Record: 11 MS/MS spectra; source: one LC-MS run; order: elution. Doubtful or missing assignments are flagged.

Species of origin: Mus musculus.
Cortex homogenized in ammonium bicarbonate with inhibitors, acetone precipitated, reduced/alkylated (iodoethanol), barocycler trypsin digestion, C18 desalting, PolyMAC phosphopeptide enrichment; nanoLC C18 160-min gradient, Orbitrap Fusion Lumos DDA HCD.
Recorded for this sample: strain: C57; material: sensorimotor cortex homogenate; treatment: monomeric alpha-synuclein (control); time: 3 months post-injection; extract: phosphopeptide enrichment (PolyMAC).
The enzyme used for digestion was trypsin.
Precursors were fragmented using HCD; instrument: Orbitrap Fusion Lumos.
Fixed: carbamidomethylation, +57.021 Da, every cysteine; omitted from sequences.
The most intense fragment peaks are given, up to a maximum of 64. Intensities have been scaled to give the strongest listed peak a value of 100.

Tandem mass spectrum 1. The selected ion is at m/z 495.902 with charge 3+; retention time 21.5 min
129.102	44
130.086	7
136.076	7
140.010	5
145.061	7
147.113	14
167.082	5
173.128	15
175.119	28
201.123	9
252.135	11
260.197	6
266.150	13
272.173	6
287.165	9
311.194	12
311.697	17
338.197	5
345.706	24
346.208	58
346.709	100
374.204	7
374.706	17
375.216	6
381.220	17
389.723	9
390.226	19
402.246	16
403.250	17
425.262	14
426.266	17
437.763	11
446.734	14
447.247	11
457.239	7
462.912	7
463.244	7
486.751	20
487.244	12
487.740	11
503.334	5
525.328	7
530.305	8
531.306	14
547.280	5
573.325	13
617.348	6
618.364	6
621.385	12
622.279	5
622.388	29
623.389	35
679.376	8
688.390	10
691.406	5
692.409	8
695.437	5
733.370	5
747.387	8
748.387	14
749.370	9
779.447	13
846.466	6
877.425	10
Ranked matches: no reliable match

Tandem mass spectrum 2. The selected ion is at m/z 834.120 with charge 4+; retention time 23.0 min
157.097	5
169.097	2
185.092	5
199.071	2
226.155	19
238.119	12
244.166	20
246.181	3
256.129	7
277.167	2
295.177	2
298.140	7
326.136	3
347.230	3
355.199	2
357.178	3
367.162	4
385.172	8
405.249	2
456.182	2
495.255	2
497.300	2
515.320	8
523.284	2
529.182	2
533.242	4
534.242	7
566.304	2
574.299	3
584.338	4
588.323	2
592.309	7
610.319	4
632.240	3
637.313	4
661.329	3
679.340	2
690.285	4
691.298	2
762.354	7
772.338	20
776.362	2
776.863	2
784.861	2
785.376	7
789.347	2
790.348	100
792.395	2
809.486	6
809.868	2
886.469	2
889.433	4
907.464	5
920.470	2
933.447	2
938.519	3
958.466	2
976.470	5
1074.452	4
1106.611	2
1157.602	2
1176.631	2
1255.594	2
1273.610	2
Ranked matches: no confident match

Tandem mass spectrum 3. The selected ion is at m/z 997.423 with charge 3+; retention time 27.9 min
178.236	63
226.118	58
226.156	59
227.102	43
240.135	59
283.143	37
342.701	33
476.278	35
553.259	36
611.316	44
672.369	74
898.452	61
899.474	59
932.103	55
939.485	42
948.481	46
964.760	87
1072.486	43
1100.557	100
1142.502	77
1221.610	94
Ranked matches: unidentified

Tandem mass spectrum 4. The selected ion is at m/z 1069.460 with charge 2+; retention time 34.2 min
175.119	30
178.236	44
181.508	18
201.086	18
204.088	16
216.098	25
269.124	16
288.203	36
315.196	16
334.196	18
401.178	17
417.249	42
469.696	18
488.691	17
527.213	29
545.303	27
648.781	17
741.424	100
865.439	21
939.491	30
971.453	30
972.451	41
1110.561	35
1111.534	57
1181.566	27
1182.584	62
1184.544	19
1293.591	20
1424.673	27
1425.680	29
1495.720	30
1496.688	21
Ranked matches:
1. EAENTANQAGNES[Phospho]PVQELR via the M+1 peak (confidence 85%)
Elemental formula: C82H134N27O38P | Bonds covered: 6 of 18
Peak identities: y1 at 175.119, b2 at 201.086, y2 at 288.203, internal NTAN at 401.178, y3 at 417.249, b5-18 at 527.213, y4 at 545.303, y6 at 741.424, y8-98 at 939.491, y10-98 at 1110.561

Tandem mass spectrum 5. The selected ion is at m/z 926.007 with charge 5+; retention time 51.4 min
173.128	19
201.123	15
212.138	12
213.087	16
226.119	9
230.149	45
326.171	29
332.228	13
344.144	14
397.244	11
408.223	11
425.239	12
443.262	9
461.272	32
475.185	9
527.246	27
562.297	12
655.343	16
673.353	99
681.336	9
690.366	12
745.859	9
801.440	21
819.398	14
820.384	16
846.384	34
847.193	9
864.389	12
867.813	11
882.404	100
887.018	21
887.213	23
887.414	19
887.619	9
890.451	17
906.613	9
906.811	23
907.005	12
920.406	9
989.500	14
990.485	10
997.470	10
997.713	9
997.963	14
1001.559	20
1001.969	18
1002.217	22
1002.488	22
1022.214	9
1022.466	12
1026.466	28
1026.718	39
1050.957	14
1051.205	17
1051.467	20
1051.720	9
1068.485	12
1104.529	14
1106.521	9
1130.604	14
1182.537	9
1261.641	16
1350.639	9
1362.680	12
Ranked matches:
1. VTKPDLVHQEAVDKEES[Phospho]YES[Phospho]SGEHES[Phospho]LTMESLKPDEGKK (confidence 5%)
2. VTKPDLVHQEAVDKEES[Phospho]YESS[Phospho]GEHES[Phospho]LTMESLKPDEGKK (confidence 5%)
3. VTKPDLVHQEAVDKEES[Phospho]YES[Phospho]S[Phospho]GEHESLTMESLKPDEGKK (confidence 5%)
4. VTKPDLVHQEAVDKEESYES[Phospho]S[Phospho]GEHES[Phospho]LTMESLKPDEGKK (confidence 5%)
Peak identities for the first candidate: a2 at 173.128, b2 at 201.123, internal PDL at 326.171, y3 at 332.228, internal PDLV at 425.239, y4-18 at 443.262, y4 at 461.272, internal PDEGK at 527.246, internal PDLVH at 562.297, y6-18 at 655.343, y6 at 673.353, y7 at 801.440, y9 at 1001.559, y10 at 1130.604, y11 at 1261.641, y12 at 1362.680

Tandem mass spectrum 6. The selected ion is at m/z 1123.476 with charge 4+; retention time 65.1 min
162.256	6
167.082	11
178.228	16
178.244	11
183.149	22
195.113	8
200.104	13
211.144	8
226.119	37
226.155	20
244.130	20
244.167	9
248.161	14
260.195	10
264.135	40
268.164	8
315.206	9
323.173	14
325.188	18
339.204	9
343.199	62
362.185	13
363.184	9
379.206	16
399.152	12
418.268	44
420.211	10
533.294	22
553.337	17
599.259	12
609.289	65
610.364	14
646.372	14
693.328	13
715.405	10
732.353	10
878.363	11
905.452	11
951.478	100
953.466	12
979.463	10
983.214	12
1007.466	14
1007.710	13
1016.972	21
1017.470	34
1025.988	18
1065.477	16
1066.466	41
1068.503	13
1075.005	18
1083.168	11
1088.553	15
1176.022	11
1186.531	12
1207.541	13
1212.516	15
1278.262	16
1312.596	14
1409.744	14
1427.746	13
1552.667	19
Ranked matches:
1. KDVPLGPEDPKEEDGS[Phospho]FDYS[Phospho]DEDNKPLQGSQTS[Phospho]LDGTIK (confidence 25%)
2. KDVPLGPEDPKEEDGS[Phospho]FDY[Phospho]SDEDNKPLQGSQTS[Phospho]LDGTIK (confidence 15%)
3. KDVPLGPEDPKEEDGSFDY[Phospho]S[Phospho]DEDNKPLQGSQTS[Phospho]LDGTIK (confidence 15%)
4. KDVPLGPEDPKEEDGS[Phospho]FDYS[Phospho]DEDNKPLQGS[Phospho]QTSLDGTIK (confidence 5%)
Peak identities for the first candidate: b2-18 at 226.119, b2 at 244.130, y2 at 260.195, b5-18^2 at 268.164, a3 at 315.206, b3-18 at 325.188, internal PLQ at 339.204, b3 at 343.199, internal GPED at 399.152, y4 at 418.268, y5 at 533.294, b5 at 553.337, internal PLGPED at 609.289, b6 at 610.364, y6 at 646.372, y7-98 at 715.405, b9 at 951.478, y11-98 at 1088.553, y11 at 1186.531

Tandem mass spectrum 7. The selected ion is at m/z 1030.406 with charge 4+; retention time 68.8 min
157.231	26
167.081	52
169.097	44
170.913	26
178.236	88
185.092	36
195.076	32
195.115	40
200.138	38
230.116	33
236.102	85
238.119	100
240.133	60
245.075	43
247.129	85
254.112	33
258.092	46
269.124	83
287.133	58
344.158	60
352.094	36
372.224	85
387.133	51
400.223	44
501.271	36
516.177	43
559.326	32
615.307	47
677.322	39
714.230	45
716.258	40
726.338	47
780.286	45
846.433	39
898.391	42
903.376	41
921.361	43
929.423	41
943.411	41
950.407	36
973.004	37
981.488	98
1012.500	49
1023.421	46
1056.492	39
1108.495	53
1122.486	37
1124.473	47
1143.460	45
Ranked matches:
1. AASGITNQMS[Phospho]IDELS[Phospho]PCEEEAPSSPAEDEHNQN[Deamidated]GNLD via the M+1 peak (confidence 30%)
2. AASGITNQMSIDELS[Phospho]PCEEEAPSS[Phospho]PAEDEHNQNGNLD via the M+2 peak (confidence 5%)
3. AASGITNQMS[Phospho]IDELS[Phospho]PCEEEAPSSPAEDEHNQNGN[Deamidated]LD via the M+1 peak (confidence 5%)
Peak identities for the first candidate: b3 at 230.116, y2 at 247.129, b4-18 at 269.124, b4 at 287.133, internal TNQ at 344.158, a5 at 372.224, internal PCE at 387.133, b5 at 400.223, b6 at 501.271, internal PCEE at 516.177, b7 at 615.307, internal PCEEEA at 716.258, b8-17 at 726.338, y9-18 at 1023.421

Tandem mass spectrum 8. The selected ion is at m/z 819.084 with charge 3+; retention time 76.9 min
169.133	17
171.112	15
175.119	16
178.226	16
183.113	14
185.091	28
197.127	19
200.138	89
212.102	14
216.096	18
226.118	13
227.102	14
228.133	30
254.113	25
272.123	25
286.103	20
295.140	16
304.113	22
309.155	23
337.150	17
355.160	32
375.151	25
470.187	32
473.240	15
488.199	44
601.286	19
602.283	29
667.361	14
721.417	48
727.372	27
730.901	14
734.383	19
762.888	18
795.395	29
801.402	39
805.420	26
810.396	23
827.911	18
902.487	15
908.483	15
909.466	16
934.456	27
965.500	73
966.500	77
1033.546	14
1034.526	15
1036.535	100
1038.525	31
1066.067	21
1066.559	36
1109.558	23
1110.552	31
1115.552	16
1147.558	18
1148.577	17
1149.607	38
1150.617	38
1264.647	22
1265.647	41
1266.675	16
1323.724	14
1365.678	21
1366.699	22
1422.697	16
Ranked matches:
1. AKPVFEEPPNPTNVEASLQQMK via the M+1 peak (confidence 55%)
2. AKPVFEEPPN[Deamidated]PTNVEASLQQMK (confidence 20%)
3. AKPVFEEPPNPTN[Deamidated]VEASLQQMK (confidence 10%)
Peak identities for the first candidate: b2-17 at 183.113, b2 at 200.138, y6 at 734.383, b7 at 801.402, y7 at 805.420, y8 at 934.456, y9 at 1033.546, b10 at 1109.558, y10 at 1147.558

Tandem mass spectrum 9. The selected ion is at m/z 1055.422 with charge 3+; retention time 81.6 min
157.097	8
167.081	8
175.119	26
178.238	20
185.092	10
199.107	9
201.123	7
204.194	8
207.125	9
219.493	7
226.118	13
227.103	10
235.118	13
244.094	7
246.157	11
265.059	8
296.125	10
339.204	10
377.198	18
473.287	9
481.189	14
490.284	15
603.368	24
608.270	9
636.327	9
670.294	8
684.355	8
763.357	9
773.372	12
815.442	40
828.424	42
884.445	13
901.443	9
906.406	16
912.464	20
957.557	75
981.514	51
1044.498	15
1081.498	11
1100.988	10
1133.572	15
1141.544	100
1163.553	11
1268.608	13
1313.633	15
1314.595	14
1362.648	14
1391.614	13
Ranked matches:
1. DMPHPLAGSS[Phospho]SEEAVGGDST[Phospho]PS[Phospho]PDLLMAR (confidence 25%)
2. DMPHPLAGSSS[Phospho]EEAVGGDST[Phospho]PS[Phospho]PDLLMAR (confidence 20%)
3. DMPHPLAGSS[Phospho]SEEAVGGDS[Phospho]TPS[Phospho]PDLLMAR (confidence 10%)
4. DMPHPLAGSSS[Phospho]EEAVGGDS[Phospho]TPS[Phospho]PDLLMAR (confidence 10%)
Peak identities for the first candidate: y1 at 175.119, y2 at 246.157, internal PLAG at 339.204, y3 at 377.198, b4 at 481.189, y4 at 490.284, y5 at 603.368, y7 at 815.442, b9 at 906.406, y9-98 at 981.514, b14-98 at 1391.614

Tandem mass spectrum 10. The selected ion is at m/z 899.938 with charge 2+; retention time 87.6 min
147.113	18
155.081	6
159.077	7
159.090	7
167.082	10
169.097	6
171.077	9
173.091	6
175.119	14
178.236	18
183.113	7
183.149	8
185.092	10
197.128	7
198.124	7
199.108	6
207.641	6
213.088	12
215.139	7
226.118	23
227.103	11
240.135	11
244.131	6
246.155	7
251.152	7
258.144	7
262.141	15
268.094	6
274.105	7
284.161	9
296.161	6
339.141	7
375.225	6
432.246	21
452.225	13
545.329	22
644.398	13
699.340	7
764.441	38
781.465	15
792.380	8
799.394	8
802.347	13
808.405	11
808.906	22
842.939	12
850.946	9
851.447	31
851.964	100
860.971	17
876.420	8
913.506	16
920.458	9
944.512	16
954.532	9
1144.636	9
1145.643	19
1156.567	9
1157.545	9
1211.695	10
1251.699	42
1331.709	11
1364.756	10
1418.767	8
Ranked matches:
1. LS[Phospho]TSGESLYHVLGLDK (confidence 65%)
2. LST[Phospho]SGESLYHVLGLDK (confidence 15%)
3. LSTS[Phospho]GESLYHVLGLDK (confidence 10%)
Peak identities for the first candidate: y1 at 147.113, b2-98 at 183.113, y2-18 at 244.131, y2 at 262.141, internal SGE at 274.105, b3-98 at 284.161, y3 at 375.225, y4 at 432.246, y5 at 545.329, y6 at 644.398, y7 at 781.465, prec-98^2 at 850.946, y8 at 944.512, y10 at 1144.636, b11-98 at 1156.567

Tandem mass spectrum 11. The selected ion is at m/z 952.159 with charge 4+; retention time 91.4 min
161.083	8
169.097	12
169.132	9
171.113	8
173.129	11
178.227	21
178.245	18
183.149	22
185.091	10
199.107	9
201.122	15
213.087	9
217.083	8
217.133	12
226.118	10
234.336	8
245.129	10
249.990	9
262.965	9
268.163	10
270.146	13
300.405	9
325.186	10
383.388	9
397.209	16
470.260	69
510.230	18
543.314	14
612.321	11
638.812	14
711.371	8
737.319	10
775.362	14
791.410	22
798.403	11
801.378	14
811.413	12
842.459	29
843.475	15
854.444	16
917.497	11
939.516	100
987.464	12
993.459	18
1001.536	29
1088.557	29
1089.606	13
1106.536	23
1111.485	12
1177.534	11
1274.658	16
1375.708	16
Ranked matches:
1. GHDLSPLASDILT[Phospho]N[Deamidated]TSGSMDEGDDY[Phospho]LPPTTPAVEK via the M+1 peak (confidence 10%)
2. GHDLSPLASDILTNTS[Phospho]GS[Phospho]MDEGDDYLPPTTPAVEK via the M+2 peak (confidence 5%)
3. GHDLSPLASDILT[Phospho]NTS[Phospho]GSMDEGDDYLPPTTPAVEK via the M+2 peak (confidence 5%)
4. GHDLSPLASDILT[Phospho]NTSGS[Phospho]MDEGDDYLPPTTPAVEK via the M+2 peak (confidence 5%)
Peak identities for the first candidate: internal TPA at 270.146, internal PPTT at 397.209, y9^2 at 470.260, b5 at 510.230, y5 at 543.314, b8 at 791.410, y8 at 842.459, y9 at 939.516, b10 at 993.459, b11 at 1106.536